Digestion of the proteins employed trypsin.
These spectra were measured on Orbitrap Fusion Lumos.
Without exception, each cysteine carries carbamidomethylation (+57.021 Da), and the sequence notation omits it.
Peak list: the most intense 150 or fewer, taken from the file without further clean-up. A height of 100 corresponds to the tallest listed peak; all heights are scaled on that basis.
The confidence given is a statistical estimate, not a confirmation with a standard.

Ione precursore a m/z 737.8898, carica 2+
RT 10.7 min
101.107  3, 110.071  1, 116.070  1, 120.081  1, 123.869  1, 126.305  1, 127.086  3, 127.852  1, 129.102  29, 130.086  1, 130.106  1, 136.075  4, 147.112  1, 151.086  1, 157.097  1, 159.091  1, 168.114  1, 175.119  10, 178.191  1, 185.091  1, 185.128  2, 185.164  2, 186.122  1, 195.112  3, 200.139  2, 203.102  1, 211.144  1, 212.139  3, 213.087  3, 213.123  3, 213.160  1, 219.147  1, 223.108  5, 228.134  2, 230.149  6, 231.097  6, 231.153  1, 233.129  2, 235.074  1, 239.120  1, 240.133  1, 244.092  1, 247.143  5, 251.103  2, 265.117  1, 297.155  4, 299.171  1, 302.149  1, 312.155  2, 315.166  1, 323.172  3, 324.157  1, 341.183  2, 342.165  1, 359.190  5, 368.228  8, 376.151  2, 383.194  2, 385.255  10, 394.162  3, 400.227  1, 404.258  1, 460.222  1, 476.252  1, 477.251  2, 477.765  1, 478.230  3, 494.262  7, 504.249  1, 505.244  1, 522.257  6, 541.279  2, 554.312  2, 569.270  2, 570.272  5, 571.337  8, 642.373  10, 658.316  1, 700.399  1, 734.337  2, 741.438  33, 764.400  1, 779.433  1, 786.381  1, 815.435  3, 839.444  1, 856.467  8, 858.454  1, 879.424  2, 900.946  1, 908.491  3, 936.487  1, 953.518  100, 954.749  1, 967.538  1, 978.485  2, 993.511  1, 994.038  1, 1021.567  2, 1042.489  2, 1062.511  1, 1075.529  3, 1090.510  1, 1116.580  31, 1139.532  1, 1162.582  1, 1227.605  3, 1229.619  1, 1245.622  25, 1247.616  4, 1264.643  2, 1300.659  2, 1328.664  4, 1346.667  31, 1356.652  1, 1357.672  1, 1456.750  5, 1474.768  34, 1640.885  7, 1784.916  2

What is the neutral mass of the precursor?
The value is 1473.765 Da, the product of (m/z − 1.00728) and 2.

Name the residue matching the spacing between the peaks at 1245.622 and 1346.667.
The spacing of 101.045 matches threonine (T), whose residue mass is 101.048.

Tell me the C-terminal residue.
Arginine (R).

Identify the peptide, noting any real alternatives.
KTEYPDVAWPLR (confidence 0.99)

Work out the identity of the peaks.
| m/z | ion |
|---|---|
| 953.518 | y8 |
| 1474.768 | p |
| 741.438 | y6 |
| 1346.667 | y11 |
| 1116.580 | y9 |
| 1245.622 | y10 |
| 385.255 | y3 |
| 642.373 | y5 |
| 175.119 | y1 |
| 571.337 | y4 |
| 856.467 | y7 |
| 368.228 | y3-NH3 |
| 494.262 | a4 |
| 522.257 | b4 |
| 231.097 | int(TE) |
| 230.149 | b2 |
| 359.190 | b3 |
| 1328.664 | y11-H2O |
| 136.075 | Y immonium |
| 212.139 | b2-H2O |
| 394.162 | int(TEY) |
| 213.087 | int(PD) |
| 213.123 | b2-NH3 |
| 101.107 | a1 |
| 1227.605 | y10-H2O |
| 554.312 | y4-NH3 |
| 312.155 | int(PDV) |
| 383.194 | int(PDVA) |
| 341.183 | b3-H2O |
| 1300.659 | b11 |
| 734.337 | b6 |
| 569.270 | int(PDVAW) |
| 376.151 | int(YPD) |
| 159.091 | W immonium |
| 342.165 | b3-NH3 |
| 839.444 | y7-NH3 |
| 203.102 | int(TE-CO) |
| 504.249 | b4-H2O |
| 231.153 | b2 iso1 |
| 936.487 | y8-NH3 |
| 1090.510 | b9 |
| 211.144 | int(PL) |
| 185.091 | int(PD-CO) |

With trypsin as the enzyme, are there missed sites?
Missed cleavages: 1; C-terminal to K1.